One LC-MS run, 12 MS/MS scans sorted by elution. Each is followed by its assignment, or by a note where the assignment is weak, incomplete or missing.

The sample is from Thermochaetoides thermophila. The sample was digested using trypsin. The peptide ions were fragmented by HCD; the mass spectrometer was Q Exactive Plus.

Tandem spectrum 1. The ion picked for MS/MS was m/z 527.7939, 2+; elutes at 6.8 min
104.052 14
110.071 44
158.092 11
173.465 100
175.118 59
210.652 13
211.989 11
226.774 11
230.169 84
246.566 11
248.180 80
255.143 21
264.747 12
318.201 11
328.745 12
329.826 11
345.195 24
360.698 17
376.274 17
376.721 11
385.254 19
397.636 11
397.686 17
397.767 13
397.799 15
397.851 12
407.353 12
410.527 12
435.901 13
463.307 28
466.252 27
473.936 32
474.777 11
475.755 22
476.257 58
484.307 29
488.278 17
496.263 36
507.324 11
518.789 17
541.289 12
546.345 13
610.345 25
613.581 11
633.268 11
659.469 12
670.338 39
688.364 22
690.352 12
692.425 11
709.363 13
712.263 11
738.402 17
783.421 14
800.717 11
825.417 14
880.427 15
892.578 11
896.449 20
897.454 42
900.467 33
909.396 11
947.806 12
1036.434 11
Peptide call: (tmt)-HSSELPR
How sure: 65%
Runners-up: -
Assignments:
mz,ion
110.07,immonium H
158.09,y1-NH3
175.12,y1
230.17,whole tag
255.14,y2-NH3
385.25,y3
518.79,parent-H2O++
541.29,b3
670.34,b4
688.36,y6
783.42,b5

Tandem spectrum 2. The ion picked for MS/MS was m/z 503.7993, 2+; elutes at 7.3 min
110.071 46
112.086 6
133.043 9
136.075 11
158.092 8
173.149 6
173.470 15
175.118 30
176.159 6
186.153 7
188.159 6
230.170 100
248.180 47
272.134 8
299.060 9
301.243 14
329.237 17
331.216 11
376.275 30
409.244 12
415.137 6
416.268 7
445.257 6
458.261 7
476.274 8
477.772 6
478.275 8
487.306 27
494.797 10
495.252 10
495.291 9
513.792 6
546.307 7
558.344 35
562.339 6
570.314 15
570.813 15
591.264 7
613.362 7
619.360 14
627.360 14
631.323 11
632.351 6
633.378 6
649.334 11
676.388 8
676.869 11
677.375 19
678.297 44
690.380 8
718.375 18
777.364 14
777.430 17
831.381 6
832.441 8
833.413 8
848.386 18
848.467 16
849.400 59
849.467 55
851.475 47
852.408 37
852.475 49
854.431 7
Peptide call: no peptide assigned
Some peaks fit a peptide that may have been co-isolated: (tmt)-VSAAC(cam)NR/2 at m/z 503.77, with y1 175.12, b2 416.27, b3 487.31, b4 558.34, y5 591.26, y6 678.30, b5 718.38

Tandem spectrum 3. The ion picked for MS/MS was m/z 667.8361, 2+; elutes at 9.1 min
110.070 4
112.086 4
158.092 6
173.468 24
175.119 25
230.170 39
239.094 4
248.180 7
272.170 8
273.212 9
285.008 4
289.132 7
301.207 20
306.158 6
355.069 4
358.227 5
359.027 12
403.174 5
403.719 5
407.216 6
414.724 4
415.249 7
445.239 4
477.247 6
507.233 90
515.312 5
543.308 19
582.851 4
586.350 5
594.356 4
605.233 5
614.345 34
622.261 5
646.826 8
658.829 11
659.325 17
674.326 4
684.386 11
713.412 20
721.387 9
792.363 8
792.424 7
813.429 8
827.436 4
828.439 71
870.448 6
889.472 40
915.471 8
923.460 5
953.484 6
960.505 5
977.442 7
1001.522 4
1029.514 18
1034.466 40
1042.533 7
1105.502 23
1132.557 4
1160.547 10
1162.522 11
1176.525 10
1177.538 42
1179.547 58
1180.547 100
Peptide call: not identified

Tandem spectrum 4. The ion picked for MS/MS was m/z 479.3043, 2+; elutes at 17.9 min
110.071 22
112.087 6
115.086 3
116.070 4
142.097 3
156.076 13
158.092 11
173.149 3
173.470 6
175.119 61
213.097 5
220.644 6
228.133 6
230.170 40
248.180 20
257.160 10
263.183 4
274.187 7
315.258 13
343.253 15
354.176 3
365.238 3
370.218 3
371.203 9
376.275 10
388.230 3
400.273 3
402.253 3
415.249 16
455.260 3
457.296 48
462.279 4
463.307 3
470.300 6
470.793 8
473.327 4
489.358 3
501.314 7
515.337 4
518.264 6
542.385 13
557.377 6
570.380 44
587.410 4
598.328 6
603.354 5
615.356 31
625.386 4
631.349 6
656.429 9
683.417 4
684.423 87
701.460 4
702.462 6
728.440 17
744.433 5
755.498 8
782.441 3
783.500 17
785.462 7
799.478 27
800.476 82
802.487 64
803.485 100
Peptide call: not identified

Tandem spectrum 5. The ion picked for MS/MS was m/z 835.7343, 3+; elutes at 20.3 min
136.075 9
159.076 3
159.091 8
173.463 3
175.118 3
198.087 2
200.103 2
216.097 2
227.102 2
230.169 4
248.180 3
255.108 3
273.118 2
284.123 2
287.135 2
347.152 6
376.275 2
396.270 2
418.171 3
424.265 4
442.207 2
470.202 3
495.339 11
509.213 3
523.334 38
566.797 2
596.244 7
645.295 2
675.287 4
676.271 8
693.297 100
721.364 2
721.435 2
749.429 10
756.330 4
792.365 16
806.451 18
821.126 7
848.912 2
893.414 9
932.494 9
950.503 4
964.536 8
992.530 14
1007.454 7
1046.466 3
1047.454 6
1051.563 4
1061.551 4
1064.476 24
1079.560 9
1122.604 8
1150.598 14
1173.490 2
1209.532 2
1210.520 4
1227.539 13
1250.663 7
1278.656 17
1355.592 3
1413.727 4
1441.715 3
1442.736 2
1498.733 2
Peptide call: no confident match

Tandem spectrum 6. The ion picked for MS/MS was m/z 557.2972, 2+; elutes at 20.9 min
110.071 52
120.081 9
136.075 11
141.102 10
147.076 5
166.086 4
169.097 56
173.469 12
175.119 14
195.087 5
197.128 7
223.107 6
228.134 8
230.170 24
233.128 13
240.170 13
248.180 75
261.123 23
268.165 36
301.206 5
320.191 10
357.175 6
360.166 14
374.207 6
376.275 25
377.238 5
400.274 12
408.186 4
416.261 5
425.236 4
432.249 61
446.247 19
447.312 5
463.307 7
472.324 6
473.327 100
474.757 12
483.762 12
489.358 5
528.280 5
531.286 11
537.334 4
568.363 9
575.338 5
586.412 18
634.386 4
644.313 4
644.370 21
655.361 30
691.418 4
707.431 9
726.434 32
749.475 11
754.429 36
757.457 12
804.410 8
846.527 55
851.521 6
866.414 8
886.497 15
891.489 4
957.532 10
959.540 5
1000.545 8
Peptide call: (ac)-ADQLLDQLR
How sure: 90%
Runners-up: -
Assignments:
mz,ion
175.12,y1
416.26,y3
531.29,y4
644.37,y5
757.46,y6
1000.55,y8

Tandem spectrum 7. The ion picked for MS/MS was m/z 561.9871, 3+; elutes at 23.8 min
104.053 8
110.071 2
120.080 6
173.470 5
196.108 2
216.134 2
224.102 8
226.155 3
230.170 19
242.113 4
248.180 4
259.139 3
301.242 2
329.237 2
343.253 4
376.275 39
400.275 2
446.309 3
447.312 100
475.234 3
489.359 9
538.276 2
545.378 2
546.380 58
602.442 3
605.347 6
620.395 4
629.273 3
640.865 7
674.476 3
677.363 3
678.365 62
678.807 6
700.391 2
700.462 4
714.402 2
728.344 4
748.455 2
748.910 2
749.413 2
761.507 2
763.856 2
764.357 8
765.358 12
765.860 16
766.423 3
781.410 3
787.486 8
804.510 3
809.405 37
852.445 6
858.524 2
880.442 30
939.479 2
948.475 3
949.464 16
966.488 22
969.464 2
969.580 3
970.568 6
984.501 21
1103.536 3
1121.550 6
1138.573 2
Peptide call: unassigned

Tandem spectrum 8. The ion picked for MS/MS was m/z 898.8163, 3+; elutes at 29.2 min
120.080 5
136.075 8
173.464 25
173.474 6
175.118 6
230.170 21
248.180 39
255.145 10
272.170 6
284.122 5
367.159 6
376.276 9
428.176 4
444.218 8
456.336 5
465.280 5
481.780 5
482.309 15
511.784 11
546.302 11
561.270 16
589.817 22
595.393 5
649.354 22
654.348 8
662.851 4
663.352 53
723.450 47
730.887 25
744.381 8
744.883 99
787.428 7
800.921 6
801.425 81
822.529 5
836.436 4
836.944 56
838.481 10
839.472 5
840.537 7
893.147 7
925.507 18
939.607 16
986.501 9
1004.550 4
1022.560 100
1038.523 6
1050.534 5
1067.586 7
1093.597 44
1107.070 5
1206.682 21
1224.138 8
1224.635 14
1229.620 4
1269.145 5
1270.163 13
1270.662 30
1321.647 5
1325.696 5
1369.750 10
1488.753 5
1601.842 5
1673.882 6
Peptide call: unknown

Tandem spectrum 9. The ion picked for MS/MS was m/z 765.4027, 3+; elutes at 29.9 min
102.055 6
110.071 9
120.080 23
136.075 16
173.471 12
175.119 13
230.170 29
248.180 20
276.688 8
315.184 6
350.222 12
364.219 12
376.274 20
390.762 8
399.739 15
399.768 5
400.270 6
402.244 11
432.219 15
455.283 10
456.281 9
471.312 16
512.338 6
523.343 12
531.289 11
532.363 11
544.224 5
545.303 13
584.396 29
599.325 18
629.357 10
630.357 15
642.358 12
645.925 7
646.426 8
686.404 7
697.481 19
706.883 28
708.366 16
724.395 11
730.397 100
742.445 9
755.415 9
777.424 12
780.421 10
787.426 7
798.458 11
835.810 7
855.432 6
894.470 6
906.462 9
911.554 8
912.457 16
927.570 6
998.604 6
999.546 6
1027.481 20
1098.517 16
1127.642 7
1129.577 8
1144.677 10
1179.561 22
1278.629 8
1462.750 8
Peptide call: unassigned

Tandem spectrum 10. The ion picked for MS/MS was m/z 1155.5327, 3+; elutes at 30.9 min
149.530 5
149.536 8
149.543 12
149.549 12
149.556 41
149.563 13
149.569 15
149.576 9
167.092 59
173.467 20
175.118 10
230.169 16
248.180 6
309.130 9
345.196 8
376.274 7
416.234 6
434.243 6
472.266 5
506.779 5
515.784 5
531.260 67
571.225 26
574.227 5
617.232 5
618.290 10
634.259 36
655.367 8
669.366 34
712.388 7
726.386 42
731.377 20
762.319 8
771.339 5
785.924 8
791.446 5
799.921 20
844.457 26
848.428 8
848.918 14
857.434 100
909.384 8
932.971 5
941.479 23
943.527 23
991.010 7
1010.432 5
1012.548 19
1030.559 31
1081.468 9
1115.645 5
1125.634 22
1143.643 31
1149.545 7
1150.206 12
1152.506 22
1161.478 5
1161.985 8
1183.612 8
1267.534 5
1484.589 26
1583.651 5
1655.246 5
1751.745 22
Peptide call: unassigned

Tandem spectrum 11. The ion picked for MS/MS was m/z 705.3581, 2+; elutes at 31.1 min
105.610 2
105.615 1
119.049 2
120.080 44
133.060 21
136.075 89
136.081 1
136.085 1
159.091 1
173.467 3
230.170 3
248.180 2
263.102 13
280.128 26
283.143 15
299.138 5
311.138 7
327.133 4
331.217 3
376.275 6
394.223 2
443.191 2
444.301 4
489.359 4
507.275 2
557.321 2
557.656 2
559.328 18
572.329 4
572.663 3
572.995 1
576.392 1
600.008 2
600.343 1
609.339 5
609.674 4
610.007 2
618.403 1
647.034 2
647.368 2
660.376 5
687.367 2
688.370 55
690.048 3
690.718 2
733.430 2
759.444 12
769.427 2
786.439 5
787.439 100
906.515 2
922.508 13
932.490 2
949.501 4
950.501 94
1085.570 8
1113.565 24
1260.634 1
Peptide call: not identified

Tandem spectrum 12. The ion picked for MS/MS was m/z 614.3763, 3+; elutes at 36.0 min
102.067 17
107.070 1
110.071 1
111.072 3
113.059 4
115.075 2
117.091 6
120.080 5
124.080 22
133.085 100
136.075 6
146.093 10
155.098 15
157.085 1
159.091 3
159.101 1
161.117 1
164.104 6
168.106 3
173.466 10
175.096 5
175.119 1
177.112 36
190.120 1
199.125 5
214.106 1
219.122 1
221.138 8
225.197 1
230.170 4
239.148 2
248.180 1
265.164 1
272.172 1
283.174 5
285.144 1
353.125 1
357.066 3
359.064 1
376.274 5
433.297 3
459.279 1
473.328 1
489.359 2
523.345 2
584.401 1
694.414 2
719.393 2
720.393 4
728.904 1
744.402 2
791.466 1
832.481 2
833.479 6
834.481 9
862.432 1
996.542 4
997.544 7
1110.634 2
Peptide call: unknown